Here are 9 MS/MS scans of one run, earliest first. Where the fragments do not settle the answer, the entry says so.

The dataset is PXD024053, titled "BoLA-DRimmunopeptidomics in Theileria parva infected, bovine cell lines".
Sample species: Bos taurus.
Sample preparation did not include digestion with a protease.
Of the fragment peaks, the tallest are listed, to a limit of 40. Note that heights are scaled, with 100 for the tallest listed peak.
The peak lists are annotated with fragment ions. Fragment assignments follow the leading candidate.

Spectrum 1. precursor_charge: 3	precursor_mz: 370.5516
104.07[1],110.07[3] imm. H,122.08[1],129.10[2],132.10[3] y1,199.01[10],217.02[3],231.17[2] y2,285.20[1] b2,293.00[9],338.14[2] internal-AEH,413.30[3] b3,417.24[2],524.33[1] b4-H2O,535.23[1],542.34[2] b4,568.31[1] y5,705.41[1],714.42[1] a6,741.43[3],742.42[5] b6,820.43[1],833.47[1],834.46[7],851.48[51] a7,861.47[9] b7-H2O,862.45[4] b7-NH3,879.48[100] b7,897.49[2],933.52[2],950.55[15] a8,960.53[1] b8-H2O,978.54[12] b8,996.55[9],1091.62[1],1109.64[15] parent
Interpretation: RKKEAEHVL (very likely)
Elemental formula: C48H84N16O14; Intensity explained: 80%; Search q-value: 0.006; Source protein: Non-structural maintenance of chromosomes element 1 homolog (NSMCE1, Q3T0X7); Organism: Bos taurus

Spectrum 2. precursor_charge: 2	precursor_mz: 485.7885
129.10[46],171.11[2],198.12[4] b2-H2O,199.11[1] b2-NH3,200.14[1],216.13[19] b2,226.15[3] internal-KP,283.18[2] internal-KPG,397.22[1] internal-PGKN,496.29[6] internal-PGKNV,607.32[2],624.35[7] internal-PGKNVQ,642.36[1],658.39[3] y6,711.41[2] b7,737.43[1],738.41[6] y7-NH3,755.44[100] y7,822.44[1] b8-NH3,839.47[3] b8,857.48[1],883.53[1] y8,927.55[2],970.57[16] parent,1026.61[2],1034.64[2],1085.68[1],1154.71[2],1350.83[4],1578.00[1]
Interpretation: SKPGKNVQL (near certain)
Elemental formula: C42H75N13O13; Intensity explained: 72%; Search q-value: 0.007; Source protein: Serine/threonine-protein phosphatase PP1-gamma catalytic subunit (PPP1CC, P61287); Organism: Bos taurus

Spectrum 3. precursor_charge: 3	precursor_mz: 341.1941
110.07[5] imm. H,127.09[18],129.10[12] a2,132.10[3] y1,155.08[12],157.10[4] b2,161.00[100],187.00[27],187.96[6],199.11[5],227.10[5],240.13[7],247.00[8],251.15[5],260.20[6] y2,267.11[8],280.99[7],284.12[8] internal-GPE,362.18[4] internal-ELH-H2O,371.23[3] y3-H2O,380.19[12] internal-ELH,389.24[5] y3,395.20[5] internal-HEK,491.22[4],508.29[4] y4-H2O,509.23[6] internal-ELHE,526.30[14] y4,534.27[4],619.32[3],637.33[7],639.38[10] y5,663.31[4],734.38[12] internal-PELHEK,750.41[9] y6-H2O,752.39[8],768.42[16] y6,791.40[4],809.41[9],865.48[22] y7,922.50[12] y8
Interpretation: VGPELHEKL (near certain)
Elemental formula: C46H76N12O14; Intensity explained: 41%; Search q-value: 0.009; Source protein: Plectin (PLEC, A0A3Q1MRS3); Organism: Bos taurus

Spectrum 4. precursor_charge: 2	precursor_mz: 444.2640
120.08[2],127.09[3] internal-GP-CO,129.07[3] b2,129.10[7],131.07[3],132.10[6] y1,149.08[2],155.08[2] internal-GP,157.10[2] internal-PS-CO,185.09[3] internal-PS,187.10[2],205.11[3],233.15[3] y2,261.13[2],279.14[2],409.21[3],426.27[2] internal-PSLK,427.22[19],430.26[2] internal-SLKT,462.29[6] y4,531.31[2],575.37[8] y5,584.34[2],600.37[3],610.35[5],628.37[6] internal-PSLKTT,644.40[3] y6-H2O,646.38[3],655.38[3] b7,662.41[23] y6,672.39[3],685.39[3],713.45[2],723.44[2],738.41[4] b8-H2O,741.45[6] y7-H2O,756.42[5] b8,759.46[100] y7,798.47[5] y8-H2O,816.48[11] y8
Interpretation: AGPSLKTTL (near certain)
Elemental formula: C39H70N10O13; Intensity explained: 75%; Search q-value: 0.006

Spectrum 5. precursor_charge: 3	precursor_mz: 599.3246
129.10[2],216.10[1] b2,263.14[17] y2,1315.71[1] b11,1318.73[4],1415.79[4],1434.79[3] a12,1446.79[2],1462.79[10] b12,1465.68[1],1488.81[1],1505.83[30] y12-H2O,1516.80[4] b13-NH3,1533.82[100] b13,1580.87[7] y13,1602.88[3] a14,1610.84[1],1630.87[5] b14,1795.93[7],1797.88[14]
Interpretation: SQGFRVQKREVFAPF (very likely)
Elemental formula: C83H126N24O21; Intensity explained: 83%; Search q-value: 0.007

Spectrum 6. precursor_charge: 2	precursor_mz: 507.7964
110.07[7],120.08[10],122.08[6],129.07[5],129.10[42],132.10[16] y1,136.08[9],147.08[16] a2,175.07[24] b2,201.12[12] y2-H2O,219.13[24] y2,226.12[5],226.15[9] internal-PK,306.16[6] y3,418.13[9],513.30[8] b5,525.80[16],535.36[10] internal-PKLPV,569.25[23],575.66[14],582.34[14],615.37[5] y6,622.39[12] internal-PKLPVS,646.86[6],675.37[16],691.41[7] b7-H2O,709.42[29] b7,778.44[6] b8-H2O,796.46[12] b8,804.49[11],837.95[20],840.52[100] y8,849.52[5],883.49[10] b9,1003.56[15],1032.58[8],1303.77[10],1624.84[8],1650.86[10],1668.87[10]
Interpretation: SSPKLPVSSL (very likely)
Elemental formula: C45H79N11O15; Intensity explained: 52%; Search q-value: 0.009; Source protein: AT-rich interactive domain-containing protein 3 (ARID3A, E1BGZ3); Organism: Bos taurus

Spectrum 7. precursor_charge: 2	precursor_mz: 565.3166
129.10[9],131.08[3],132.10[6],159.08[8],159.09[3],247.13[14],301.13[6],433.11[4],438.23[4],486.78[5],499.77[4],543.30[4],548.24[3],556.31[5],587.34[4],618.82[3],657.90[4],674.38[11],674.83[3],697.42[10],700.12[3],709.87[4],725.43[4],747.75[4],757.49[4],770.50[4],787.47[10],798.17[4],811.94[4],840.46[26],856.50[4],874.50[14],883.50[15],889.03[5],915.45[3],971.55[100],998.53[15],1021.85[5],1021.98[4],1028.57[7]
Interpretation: unassigned

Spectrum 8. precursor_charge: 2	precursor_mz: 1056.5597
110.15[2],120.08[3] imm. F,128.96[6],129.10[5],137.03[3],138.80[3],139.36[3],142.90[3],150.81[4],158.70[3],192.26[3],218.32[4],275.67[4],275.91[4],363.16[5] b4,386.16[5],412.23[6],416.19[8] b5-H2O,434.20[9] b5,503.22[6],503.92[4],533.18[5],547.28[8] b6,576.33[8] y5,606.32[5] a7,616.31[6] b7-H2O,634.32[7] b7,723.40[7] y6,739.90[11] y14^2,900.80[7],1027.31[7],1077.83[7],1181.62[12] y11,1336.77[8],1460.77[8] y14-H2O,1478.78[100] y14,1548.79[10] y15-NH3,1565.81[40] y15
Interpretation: SAFGALSPSLGNSSIFKTSQL (very likely)
Elemental formula: C94H150N24O31; Intensity explained: 71%; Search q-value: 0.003; Source protein: Nuclear pore complex protein Nup153 (NUP153, A0A3Q1MAS6); Organism: Bos taurus

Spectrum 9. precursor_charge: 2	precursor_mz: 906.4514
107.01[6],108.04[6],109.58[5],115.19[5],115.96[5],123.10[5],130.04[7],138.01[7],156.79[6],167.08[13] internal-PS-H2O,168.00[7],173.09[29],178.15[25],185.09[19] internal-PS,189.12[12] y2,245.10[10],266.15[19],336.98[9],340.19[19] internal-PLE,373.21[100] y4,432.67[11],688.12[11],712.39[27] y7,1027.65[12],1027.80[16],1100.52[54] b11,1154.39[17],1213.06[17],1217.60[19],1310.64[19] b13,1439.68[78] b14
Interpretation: GGESELLGEDLPLEPSVA (toss-up)